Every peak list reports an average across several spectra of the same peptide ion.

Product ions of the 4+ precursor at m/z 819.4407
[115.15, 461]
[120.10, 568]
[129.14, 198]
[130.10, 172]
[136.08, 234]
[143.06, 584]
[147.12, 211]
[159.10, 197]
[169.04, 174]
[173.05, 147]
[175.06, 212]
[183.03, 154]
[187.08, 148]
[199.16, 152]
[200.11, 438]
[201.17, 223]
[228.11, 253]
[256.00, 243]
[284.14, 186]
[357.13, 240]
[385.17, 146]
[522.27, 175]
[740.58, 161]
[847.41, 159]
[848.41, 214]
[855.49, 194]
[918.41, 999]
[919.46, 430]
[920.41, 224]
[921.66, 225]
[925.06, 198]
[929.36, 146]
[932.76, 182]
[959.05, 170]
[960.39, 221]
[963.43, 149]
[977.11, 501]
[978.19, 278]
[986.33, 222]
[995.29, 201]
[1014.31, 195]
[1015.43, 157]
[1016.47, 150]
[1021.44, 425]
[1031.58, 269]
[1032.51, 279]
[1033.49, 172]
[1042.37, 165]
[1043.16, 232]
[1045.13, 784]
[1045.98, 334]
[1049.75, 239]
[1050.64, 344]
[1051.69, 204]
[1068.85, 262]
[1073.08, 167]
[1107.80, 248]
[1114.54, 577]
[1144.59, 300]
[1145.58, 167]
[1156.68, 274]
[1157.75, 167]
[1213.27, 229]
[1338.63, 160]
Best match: AAADSSPLHIVIFPWLAFGHLIPGLEFAER 90%
Calculated mass: 3273.7339 Da
Bond coverage: 14 of 29
Order not fixed by the main ion series: D4-S6, P7-H9, V11-I12, P14-F18, G19-H20, P23-E26, F27-E29
Peaks accounted for: 175.06 [y1], 522.27 [y4], 918.41 [y8], 1031.58 [y9], 1144.59 [y10], 1338.63 [y12], 977.11 [y17++], 1050.64 [y18++], 1156.68 [y20++], 1213.27 [y21++], 925.06 [y24+++], 1021.44 [y27+++], 1045.13 [y28+++], 1068.85 [y29+++], 143.06 [b2], 963.43 [b10], 115.15 [a2], 357.13 [y3-H2O or b8++], 120.10 [immonium F], 159.10 [immonium W], 919.46 [y8 isotope], 1145.58 [y10 isotope]

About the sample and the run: Biological source: Zea mays. How were the ions fragmented? By HCD. Expect fragment mass errors of up to 0.5 m/z.